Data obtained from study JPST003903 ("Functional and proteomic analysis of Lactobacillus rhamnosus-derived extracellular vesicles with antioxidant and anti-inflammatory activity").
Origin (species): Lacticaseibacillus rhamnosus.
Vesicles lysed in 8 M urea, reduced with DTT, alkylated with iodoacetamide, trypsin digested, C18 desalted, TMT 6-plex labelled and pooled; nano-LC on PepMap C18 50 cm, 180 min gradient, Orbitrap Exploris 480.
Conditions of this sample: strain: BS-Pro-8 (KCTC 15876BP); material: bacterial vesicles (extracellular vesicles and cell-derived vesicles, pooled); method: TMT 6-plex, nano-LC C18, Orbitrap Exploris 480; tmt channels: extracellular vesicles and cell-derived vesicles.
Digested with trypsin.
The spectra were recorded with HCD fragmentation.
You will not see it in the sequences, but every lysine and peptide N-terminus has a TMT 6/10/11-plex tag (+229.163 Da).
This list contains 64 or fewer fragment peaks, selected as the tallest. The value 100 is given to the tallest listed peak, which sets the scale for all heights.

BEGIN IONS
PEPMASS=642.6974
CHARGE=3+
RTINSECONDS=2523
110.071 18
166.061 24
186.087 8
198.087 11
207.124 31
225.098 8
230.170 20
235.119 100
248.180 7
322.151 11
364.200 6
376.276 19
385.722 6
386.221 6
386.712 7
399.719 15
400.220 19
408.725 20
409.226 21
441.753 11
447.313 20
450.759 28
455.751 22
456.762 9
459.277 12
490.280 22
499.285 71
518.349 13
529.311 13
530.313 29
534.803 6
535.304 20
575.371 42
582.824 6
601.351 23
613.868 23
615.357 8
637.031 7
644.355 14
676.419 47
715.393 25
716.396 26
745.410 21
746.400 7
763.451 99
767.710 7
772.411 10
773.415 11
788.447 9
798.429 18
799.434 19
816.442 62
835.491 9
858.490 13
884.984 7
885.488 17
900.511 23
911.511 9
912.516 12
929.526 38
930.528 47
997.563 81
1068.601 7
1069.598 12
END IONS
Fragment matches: 447.313 = y(2) | 518.349 = y(3) | 1068.601 = y(9) | 534.803 = y(9)++ | 459.277 = b(3) | 530.313 = b(4) | 644.355 = b(5) | 745.410 = b(6) | 858.490 = b(7) | 110.071 = imm(H) | 230.170 = tag ion
Candidate sequences:
#1 SAAANTIPHSTGAAKA, probability 70%